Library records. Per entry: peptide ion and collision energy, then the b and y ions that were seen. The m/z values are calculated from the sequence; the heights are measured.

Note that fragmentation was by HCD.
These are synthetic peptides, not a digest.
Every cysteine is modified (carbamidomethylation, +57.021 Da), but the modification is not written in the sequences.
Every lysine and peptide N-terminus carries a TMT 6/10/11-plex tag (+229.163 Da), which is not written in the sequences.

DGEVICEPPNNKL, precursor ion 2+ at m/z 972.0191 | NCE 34
picco 345.20 int. 260 "b1", picco 402.22 int. 70 "b2", picco 456.28 int. 40 "y6^2", picco 489.36 int. 110 "y2", picco 531.26 int. 600 "b3"
picco 603.40 int. 90 "y3", picco 630.33 int. 500 "b4", picco 657.36 int. 10 "y9^2", picco 717.45 int. 40 "y4", picco 743.41 int. 330 "b5"
picco 814.50 int. 200 "y5", picco 903.44 int. 250 "b6", picco 906.47 int. 110 "b12^2", picco 911.55 int. 1000 "y6", picco 1032.49 int. 440 "b7"
picco 1040.59 int. 80 "y7", picco 1129.54 int. 40 "b8", picco 1200.62 int. 160 "y8", picco 1313.71 int. 80 "y9", picco 1412.78 int. 30 "y10"
picco 1598.84 int. 30 "y12"

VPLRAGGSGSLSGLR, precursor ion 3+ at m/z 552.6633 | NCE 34
picco 175.12 int. 882 "y1", picco 329.24 int. 1000 "b1", picco 345.22 int. 78 "y3", picco 348.24 int. 451 "b4^2", picco 383.76 int. 39 "b5^2"
picco 412.27 int. 20 "b6^2", picco 426.29 int. 39 "b2", picco 432.26 int. 274 "y4", picco 440.78 int. 39 "b7^2", picco 484.30 int. 39 "b8^2"
picco 512.81 int. 78 "b9^2", picco 545.34 int. 118 "y5", picco 556.32 int. 373 "b10^2", picco 559.31 int. 39 "y12^2", picco 612.87 int. 216 "b11^2"
picco 632.37 int. 118 "y6", picco 656.38 int. 255 "b12^2", picco 664.38 int. 941 "y14^2", picco 684.89 int. 667 "b13^2", picco 689.39 int. 157 "y7"
picco 741.44 int. 294 "b14^2", picco 776.43 int. 78 "y8", picco 833.45 int. 78 "y9", picco 890.47 int. 137 "y10", picco 961.51 int. 177 "y11"

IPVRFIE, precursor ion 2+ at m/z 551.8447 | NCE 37
picco 148.06 int. 70 "y1", picco 261.14 int. 70 "y2", picco 343.25 int. 800 "b1", picco 348.24 int. 550 "b4^2", picco 380.72 int. 20 "y6^2"
picco 421.78 int. 200 "b5^2", picco 440.31 int. 20 "b2", picco 478.32 int. 230 "b6^2", picco 539.38 int. 120 "b3", picco 564.31 int. 30 "y4"
picco 663.38 int. 20 "y5", picco 760.44 int. 1000 "y6"

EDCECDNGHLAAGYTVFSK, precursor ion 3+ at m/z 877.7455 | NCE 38
picco 359.21 int. 117 "b1", picco 376.28 int. 479 "y1", picco 463.31 int. 564 "y2", picco 474.24 int. 383 "b2", picco 610.38 int. 702 "y3"
picco 634.27 int. 138 "b3", picco 673.75 int. 1000 "b9^2", picco 709.44 int. 277 "y4", picco 730.29 int. 277 "b10^2", picco 763.31 int. 277 "b4"
picco 765.81 int. 213 "b11^2", picco 801.33 int. 53 "b12^2", picco 810.49 int. 287 "y5", picco 829.84 int. 32 "b13^2", picco 923.34 int. 106 "b5"
picco 973.56 int. 106 "y6", picco 1030.58 int. 245 "y7", picco 1038.37 int. 383 "b6", picco 1101.61 int. 223 "y8", picco 1152.41 int. 277 "b7"
picco 1172.65 int. 213 "y9", picco 1209.43 int. 755 "b8", picco 1285.74 int. 85 "y10", picco 1346.49 int. 32 "b9"

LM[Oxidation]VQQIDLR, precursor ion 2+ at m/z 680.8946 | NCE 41
picco 175.12 int. 280 "y1", picco 288.20 int. 1000 "y2", picco 343.25 int. 160 "b1", picco 403.23 int. 30 "y3", picco 490.29 int. 60 "b2"
picco 516.31 int. 10 "y4", picco 589.36 int. 30 "b3", picco 644.37 int. 20 "y5", picco 717.42 int. 30 "b4", picco 772.43 int. 20 "y6"
picco 845.48 int. 20 "b5", picco 871.50 int. 50 "y7"

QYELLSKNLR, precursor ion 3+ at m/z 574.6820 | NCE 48
picco 175.12 int. 850 "y1", picco 288.20 int. 150 "y2", picco 358.23 int. 1000 "b1", picco 380.26 int. 30 "y4^2", picco 402.25 int. 110 "y3"
picco 423.77 int. 40 "y5^2", picco 480.31 int. 40 "y6^2", picco 521.29 int. 540 "b2", picco 536.86 int. 80 "y7^2", picco 601.38 int. 40 "y8^2"
picco 650.33 int. 880 "b3", picco 660.90 int. 40 "b7^2", picco 682.91 int. 60 "y9^2", picco 717.92 int. 40 "b8^2", picco 759.50 int. 30 "y4"
picco 763.42 int. 320 "b4", picco 846.54 int. 90 "y5", picco 876.50 int. 100 "b5", picco 959.62 int. 70 "y6", picco 963.53 int. 60 "b6"
picco 1072.70 int. 60 "y7", picco 1201.75 int. 40 "y8", picco 1364.81 int. 40 "y9"

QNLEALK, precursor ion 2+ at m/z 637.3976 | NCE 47
picco 358.23 int. 770 "b1", picco 376.28 int. 1000 "y1", picco 472.27 int. 810 "b2", picco 489.36 int. 420 "y2", picco 560.40 int. 340 "y3"
picco 585.36 int. 290 "b3", picco 689.44 int. 170 "y4", picco 714.40 int. 690 "b4", picco 785.44 int. 240 "b5", picco 802.52 int. 90 "y5"
picco 898.52 int. 90 "b6", picco 916.57 int. 130 "y6"

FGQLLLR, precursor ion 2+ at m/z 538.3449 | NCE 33
picco 175.12 int. 1000 "y1", picco 288.20 int. 50 "y2", picco 377.24 int. 140 "b1", picco 401.29 int. 30 "y3", picco 434.26 int. 30 "b2"
picco 514.37 int. 40 "y4", picco 562.32 int. 310 "b3", picco 642.43 int. 30 "y5", picco 675.40 int. 590 "b4", picco 699.45 int. 260 "y6"
picco 788.49 int. 740 "b5", picco 901.57 int. 320 "b6"

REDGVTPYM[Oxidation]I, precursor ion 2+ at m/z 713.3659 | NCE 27
picco 279.14 int. 280 "y2", picco 386.27 int. 20 "b1", picco 393.72 int. 10 "b5^2", picco 442.20 int. 30 "y3", picco 444.24 int. 100 "b6^2"
picco 492.77 int. 40 "b7^2", picco 515.31 int. 30 "b2", picco 539.25 int. 600 "y4", picco 574.30 int. 340 "b8^2", picco 630.34 int. 430 "b3"
picco 640.30 int. 140 "y5", picco 647.82 int. 1000 "b9^2", picco 687.36 int. 30 "b4", picco 786.43 int. 130 "b5", picco 796.39 int. 90 "y7"
picco 887.48 int. 360 "b6", picco 1147.59 int. 150 "b8"

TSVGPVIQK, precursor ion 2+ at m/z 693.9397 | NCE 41
picco 331.22 int. 490 "b1", picco 376.28 int. 590 "y1", picco 418.25 int. 1000 "b2", picco 504.33 int. 680 "y2", picco 517.32 int. 420 "b3"
picco 574.34 int. 580 "b4", picco 617.42 int. 480 "y3", picco 671.39 int. 100 "b5", picco 716.49 int. 60 "y4", picco 770.46 int. 460 "b6"
picco 813.54 int. 230 "y5", picco 870.56 int. 400 "y6", picco 883.55 int. 180 "b7", picco 969.63 int. 60 "y7", picco 1011.60 int. 80 "b8"
picco 1056.66 int. 130 "y8"

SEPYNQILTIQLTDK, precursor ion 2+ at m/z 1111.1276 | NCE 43
picco 317.20 int. 580 "b1", picco 376.28 int. 1000 "y1", picco 446.24 int. 990 "b2", picco 491.30 int. 180 "y2", picco 543.30 int. 180 "b3"
picco 592.35 int. 250 "y3", picco 705.43 int. 130 "y4", picco 706.36 int. 150 "b4", picco 820.40 int. 310 "b5", picco 833.49 int. 90 "y5"
picco 946.58 int. 30 "y6", picco 948.46 int. 350 "b6", picco 1047.62 int. 30 "y7", picco 1061.55 int. 120 "b7", picco 1160.71 int. 40 "y8"
picco 1174.63 int. 60 "b8", picco 1275.68 int. 20 "b9"

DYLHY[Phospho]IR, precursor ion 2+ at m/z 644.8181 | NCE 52
picco 175.12 int. 510 "y1", picco 288.20 int. 100 "y2", picco 334.65 int. 20 "y4^2", picco 345.20 int. 1000 "b1", picco 379.71 int. 20 "b4^2"
picco 508.26 int. 720 "b2", picco 531.23 int. 50 "y3", picco 621.34 int. 370 "b3", picco 668.29 int. 30 "y4", picco 758.40 int. 20 "b4"
picco 944.44 int. 20 "y6"